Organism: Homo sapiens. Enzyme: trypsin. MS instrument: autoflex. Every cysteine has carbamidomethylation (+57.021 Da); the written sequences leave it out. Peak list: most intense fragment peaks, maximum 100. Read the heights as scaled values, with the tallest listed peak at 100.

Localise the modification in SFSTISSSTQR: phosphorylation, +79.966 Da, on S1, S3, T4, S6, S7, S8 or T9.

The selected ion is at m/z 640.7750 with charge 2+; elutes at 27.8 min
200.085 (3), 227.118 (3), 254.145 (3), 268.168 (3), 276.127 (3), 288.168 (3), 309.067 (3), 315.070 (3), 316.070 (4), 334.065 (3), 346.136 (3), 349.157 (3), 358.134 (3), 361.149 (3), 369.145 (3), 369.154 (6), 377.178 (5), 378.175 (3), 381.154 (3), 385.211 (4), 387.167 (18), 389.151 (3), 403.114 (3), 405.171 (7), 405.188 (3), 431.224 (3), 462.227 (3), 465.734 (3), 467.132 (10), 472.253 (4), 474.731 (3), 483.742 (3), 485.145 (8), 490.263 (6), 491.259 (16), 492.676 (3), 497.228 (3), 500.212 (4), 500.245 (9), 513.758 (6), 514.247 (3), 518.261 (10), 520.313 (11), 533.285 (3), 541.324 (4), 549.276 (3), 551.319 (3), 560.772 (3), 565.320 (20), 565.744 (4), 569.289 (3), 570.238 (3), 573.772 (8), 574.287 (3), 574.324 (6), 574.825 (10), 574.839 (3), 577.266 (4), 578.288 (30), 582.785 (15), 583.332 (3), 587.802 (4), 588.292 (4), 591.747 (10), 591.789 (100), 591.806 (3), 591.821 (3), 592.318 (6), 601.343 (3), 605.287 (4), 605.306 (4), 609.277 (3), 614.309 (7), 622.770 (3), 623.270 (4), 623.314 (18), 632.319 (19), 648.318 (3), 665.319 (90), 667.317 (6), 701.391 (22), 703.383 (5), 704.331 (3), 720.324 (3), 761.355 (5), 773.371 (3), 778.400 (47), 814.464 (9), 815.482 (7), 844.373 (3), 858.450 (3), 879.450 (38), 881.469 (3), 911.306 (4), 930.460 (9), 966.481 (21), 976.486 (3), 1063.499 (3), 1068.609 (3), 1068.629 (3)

Ion(s) b2 at 315.070, y9^2+ at 483.742 and y9 at 966.481: match for S1, no match for S3. Checked against y9^2+ at 483.742, y8 at 879.450 and y9 at 966.481: S1 fits, no fit for T4. There is a fit between y6 at 665.319, y7 at 778.400 and y8 at 879.450 and S1, and none between y6 at 665.319, y7 at 778.400 and y8 at 879.450 and S6. S(+79.97)FSTISSSTQR, with S1 as the site.

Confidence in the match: high, 99%
Peaks accounted for: 315.070 [b2]; 405.171 [b4-H3PO4]; 431.224 [y8-H2O^2+]; 483.742 [y9^2+]; 485.145 [b4-H2O]; 491.259 [y4]; 518.261 [b5-H3PO4]; 578.288 [y5]; 591.789 [prec-H3PO4^2+]; 605.287 [b6-H3PO4]; 665.319 [y6]; 778.400 [y7]; 879.450 [y8]; 966.481 [y9]